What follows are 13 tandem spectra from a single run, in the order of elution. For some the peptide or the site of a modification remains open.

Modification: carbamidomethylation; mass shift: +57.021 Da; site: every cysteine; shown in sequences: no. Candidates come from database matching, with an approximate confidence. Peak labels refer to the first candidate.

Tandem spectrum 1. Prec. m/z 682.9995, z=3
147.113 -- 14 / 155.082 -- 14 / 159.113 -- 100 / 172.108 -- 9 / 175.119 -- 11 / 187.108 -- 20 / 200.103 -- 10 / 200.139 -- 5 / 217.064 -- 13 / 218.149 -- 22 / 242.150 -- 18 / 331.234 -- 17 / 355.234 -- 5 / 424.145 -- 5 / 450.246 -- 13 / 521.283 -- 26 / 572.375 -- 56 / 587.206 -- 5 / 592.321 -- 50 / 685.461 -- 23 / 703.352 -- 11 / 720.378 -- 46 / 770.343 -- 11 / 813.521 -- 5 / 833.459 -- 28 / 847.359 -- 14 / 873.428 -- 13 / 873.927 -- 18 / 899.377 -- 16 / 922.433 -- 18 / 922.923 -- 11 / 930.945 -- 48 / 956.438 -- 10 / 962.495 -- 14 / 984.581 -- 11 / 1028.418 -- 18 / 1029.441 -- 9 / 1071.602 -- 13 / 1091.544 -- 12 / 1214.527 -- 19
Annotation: 175.119 (y1 +R); 450.246 (y3 +FQ); 521.283 (y4 +A); 592.321 (y5 +A); 720.378 (y6 +Q); 833.459 (y7 +L); 962.495 (y8 +E); 1091.544 (y9 +E); 873.428 (y15²⁺); 930.945 (y16²⁺ +N(deam)); 187.108 (b2 +SV); 956.438 (b9); 1214.527 (b11 +EE); 703.352 (y6-NH3); 922.433 (y16-NH3²⁺); 159.113 (a2); 172.108 (internal-QA-CO); 200.103 (internal-QA); 242.150 (internal-LQ); 873.927 (y15²⁺ M+1)
Proposed peptide: SVN(deam)GREPSQEELQAAFQR 85%; else something else 15%

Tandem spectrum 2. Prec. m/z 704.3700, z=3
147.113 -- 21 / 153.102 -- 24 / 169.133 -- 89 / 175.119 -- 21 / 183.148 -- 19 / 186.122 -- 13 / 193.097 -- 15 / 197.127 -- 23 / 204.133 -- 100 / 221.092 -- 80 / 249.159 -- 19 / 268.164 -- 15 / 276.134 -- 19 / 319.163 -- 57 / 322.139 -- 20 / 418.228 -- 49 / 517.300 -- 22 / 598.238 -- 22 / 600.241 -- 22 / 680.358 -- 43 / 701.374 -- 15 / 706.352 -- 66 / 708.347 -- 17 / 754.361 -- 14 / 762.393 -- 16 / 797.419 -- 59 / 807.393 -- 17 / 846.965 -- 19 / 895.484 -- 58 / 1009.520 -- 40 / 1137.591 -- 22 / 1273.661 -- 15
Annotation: 147.113 (y1 +K); 204.133 (y2 +G); 319.163 (y3 +D); 418.228 (y4 +V); 517.300 (y5 +V); 680.358 (y6 +Y); 1009.520 (y9 +N(deam)TL); 797.419 (y15²⁺); 846.965 (y16²⁺ +V); 895.484 (y17²⁺ +P); 221.092 (b2 +YG); 322.139 (b3 +T); 186.122 (y2-H2O); 193.097 (a2); 169.133 (internal-PV-CO); 197.127 (internal-PV); 268.164 (internal-PVA)
Proposed peptide: YGTPVAGSQIKN(deam)TLYVVDGK 98%

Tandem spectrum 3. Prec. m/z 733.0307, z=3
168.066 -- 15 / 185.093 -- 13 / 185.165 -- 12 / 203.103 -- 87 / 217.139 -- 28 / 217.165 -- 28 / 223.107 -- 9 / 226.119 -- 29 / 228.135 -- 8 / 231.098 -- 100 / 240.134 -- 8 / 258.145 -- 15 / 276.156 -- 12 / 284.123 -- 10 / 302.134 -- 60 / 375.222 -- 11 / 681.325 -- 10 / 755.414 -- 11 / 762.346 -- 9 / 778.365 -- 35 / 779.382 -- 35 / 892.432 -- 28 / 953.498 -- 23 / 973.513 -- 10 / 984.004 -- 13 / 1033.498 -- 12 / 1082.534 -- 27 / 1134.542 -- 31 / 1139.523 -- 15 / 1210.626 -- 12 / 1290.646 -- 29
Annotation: 276.156 (y2 +EK); 375.222 (y3 +V); 953.498 (y8); 1082.534 (y9 +Q(deam)); 1210.626 (y10 +K); 984.004 (y18²⁺); 231.098 (b2 +TE); 302.134 (b3 +A); 258.145 (y2-H2O); 284.123 (b3-H2O); 203.103 (a2)
Proposed peptide: TEALTAEEAAKQ(deam)YTNSLVEK 80%; else TEALTAEEAAKQYTN(deam)SLVEK 5%

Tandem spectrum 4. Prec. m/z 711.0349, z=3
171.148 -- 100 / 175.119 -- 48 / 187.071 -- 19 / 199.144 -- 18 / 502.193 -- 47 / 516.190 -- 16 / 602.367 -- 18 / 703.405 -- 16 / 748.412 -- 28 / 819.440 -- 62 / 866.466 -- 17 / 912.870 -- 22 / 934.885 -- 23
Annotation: 175.119 (y1 +R); 748.412 (y7); 819.440 (y8 +A); 187.071 (b2 +DA)
Proposed peptide: DALNQENVEAVKAGFANLAR at M+1 50%; else something else 50%

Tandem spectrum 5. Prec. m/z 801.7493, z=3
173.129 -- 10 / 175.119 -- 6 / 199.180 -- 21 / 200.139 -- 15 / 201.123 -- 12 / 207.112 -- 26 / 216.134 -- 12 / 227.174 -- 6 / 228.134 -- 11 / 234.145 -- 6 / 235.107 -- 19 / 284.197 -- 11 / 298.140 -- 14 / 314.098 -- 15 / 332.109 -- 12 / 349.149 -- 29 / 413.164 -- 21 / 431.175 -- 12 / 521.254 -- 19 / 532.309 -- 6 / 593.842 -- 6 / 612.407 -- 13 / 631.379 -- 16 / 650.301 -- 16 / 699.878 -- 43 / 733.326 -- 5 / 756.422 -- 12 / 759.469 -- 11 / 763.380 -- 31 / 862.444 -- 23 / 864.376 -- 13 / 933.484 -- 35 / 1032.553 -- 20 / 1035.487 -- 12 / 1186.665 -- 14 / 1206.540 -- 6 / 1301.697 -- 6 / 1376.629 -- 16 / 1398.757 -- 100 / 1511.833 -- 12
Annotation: 175.119 (y1 +R); 216.134 (y3²⁺ +LE(me)); 532.309 (y4 +T); 631.379 (y5 +V); 759.469 (y6 +K); 1186.665 (y10); 593.842 (y10²⁺); 1301.697 (y11 +D); 1398.757 (y12 +P); 699.878 (y12²⁺); 1511.833 (y13 +I); 756.422 (y13²⁺); 235.107 (b2 +YA); 349.149 (b3 +N); 207.112 (a2); 173.129 (internal-TV-CO); 200.139 (internal-NL-CO); 201.123 (internal-TV); 228.134 (internal-NL); 314.098 (internal-DDT-H2O); 332.109 (internal-DDT); 413.164 (internal-PDAE); 431.175 (internal-DDTV)
Proposed peptide: YANLDDTVIPDAENLKVTLE(me)R 85%; else something else 15%

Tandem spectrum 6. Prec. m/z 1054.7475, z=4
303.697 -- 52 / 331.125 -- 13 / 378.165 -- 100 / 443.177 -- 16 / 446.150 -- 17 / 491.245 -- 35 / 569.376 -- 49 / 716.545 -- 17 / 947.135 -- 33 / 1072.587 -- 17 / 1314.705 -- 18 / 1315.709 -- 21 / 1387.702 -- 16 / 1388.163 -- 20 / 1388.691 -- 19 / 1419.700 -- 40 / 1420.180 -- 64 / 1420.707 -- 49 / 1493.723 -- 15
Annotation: 569.376 (y5); 1072.587 (y10); 1314.705 (y12 +LE); 1419.700 (y25²⁺); 378.165 (b3 +TEF); 491.245 (b4 +L); 1387.702 (y25-CH4SO²⁺); 331.125 (internal-DSQ); 443.177 (internal-PTED); 446.150 (internal-DSQD); 1315.709 (y12 M+1)
Proposed peptide: TEFLYMDSQDFPTEDEQYEAYKAVLEGM(ox)NGKPVVVR at M+1 55%; else something else 45%

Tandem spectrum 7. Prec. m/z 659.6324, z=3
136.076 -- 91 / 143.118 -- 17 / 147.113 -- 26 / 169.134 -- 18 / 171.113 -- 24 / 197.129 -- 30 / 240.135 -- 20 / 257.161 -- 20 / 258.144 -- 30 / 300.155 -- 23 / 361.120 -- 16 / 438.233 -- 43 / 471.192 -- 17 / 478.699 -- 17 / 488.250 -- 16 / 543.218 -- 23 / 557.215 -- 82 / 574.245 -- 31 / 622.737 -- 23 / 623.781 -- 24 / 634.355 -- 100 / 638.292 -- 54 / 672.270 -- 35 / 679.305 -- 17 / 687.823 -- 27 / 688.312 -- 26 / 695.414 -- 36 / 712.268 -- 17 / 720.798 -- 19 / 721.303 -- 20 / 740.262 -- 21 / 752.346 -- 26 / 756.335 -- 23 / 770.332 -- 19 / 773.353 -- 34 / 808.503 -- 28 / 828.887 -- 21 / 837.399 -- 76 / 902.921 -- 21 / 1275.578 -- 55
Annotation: no ion series assigned
Proposed peptide: no reliable match

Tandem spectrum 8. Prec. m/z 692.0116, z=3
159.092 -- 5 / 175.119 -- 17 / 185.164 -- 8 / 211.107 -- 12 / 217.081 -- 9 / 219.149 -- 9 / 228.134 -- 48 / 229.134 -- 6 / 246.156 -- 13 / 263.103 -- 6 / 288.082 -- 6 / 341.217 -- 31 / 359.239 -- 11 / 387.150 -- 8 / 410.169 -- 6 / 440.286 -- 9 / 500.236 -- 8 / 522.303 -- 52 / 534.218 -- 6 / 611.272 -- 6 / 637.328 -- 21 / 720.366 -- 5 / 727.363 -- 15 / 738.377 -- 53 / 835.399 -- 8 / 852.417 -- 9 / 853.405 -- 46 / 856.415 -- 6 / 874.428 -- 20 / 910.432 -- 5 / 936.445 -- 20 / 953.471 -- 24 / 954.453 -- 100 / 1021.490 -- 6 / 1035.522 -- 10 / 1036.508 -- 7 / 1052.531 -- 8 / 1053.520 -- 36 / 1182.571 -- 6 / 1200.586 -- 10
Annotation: 175.119 (y1 +R); 246.156 (y2 +A); 359.239 (y3 +L); 522.303 (y4 +Y); 637.328 (y5 +D); 738.377 (y6 +T); 853.405 (y7 +N(deam)); 954.453 (y8 +T); 1053.520 (y9 +V); 1200.586 (y10 +F); 228.134 (b2 +VQ); 341.217 (b3 +L); 440.286 (b4 +V); 727.363 (b7 +GDD); 874.428 (b8 +F); 1021.490 (b9 +F); 720.366 (y6-H2O); 835.399 (y7-H2O); 936.445 (y8-H2O); 1182.571 (y10-H2O); 211.107 (b2-NH3); 856.415 (b8-H2O); 217.081 (internal-TN(deam)); 263.103 (internal-DF); 288.082 (internal-GDD); 387.150 (internal-VGDD); 410.169 (internal-DFF)
Proposed peptide: VQLVGDDFFVTN(deam)TDYLAR 98%

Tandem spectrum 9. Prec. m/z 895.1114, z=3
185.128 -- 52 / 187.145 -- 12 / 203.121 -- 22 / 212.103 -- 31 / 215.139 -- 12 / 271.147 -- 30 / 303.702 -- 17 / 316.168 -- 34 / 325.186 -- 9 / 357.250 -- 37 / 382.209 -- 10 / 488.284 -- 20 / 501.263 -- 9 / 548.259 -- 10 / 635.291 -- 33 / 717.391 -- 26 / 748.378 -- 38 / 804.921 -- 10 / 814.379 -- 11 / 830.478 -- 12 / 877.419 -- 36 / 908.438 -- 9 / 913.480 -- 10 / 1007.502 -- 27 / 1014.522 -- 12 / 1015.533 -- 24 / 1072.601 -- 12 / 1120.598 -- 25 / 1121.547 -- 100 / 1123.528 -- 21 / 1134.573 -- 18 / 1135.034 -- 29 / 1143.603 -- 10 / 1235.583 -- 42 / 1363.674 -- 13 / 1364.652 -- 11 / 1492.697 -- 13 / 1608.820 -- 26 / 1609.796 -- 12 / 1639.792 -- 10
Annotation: 548.259 (y5); 635.291 (y6 +S); 748.378 (y7 +L); 877.419 (y8 +E); 1121.547 (y10 +PF); 1235.583 (y11 +N); 1363.674 (y12 +K); 1639.792 (y14 +FE); 185.128 (b2 +LA); 316.168 (b3 +M); 212.103 (internal-NP)
Proposed peptide: LAMVGISEELFEKNPFELSGGQMR at M+1 99%

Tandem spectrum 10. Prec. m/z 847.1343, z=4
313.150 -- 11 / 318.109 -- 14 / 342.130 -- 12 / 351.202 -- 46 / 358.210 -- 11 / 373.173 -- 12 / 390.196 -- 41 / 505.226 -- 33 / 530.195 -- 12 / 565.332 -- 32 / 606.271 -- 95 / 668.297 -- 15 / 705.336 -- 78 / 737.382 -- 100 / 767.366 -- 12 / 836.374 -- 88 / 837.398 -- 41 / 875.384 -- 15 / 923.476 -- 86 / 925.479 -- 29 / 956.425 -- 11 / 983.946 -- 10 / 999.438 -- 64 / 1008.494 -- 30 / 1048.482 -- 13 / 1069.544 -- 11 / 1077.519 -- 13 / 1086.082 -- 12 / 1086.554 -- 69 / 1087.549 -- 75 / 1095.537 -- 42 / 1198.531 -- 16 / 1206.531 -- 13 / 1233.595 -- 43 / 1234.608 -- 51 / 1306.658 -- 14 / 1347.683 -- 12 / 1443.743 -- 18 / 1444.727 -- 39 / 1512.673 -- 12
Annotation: 390.196 (y3 +NEK); 505.226 (y4 +D); 606.271 (y5 +T); 705.336 (y6 +V); 836.374 (y7 +M); 999.438 (y8 +Y); 837.398 (y21³⁺); 318.109 (b3 +GME); 875.384 (b8); 373.173 (y3-NH3); 530.195 (b5-H2O); 956.425 (b9-H2O)
Proposed peptide: GMETELDVVEGMQFDRGYLSQYMVTDNEK at M+1 75%; else GMETELDVVEGMQFDRGYLSQ(deam)YMVTDNEK 10%; else something else 15%

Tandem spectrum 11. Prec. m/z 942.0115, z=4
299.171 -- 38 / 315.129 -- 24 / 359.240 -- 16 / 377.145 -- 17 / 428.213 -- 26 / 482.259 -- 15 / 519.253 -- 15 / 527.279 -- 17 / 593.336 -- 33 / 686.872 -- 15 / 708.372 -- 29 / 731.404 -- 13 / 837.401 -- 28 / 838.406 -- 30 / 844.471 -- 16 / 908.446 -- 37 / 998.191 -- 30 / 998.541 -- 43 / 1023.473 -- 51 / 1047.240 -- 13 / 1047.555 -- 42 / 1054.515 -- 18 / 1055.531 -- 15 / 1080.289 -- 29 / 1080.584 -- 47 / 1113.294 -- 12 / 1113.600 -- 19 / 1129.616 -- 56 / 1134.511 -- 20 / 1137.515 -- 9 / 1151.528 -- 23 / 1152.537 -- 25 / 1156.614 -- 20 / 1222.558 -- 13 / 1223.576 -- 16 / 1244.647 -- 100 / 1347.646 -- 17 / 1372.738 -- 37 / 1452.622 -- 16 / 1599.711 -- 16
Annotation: 519.253 (y4); 731.404 (y6 +LV); 1129.616 (y10); 1244.647 (y11 +N(deam)); 1372.738 (y12 +K); 686.872 (y12²⁺); 998.191 (y28³⁺); 1047.240 (y29³⁺ +F); 1113.294 (y31³⁺ +VV); 299.171 (b3 +LGQ); 428.213 (b4 +E); 527.279 (b5 +V); 315.129 (internal-GQE)
Proposed peptide: LGQEVVFPGVTRGEQLEAAINALKN(deam)GEVLLVENTR 90%

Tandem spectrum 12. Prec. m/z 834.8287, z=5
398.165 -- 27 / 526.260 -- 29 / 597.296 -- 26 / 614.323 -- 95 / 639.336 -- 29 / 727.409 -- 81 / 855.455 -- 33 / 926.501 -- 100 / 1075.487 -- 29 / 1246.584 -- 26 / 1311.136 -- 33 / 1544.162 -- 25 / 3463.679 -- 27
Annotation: 614.323 (y5); 727.409 (y6 +L); 855.455 (y7 +Q); 926.501 (y8 +A); 1246.584 (b21²⁺); 597.296 (y5-NH3); 398.165 (internal-PADN)
Proposed peptide: SKEADFWAGQSWREELIDMLVKPADNILAQLQQNPK at M+1 40%; else SKEADFWAGQ(deam)SWREELIDMLVKPADNILAQLQQNPK 15%; else something else 45%

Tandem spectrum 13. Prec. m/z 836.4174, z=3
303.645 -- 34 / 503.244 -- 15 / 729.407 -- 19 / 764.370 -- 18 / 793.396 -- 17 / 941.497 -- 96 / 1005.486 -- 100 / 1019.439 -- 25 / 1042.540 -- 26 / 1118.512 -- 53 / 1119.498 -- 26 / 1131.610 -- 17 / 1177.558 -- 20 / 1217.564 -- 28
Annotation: 793.396 (y7); 1005.486 (y9 +PD); 503.244 (y9²⁺); 1177.558 (y11 +AT); 1019.439 (b9); 1118.512 (b10 +V); 1217.564 (b11 +V); 729.407 (y7-CH4SO)
Proposed peptide: IN(deam)GGWLDFDVVIATPDMM(ox)AIVGR 45%; else IN(deam)GGWLDFDVVIATPDM(ox)MAIVGR 40%; else something else 15%

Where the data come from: The sample under study is from Streptococcus mutans serotype C. Conditions of this sample: material: cytoplasmic membrane; medium: Terleckyj defined medium; genotype: sfp deletion. The peptides come from proteins digested with trypsin. Instrument: Q Exactive HF.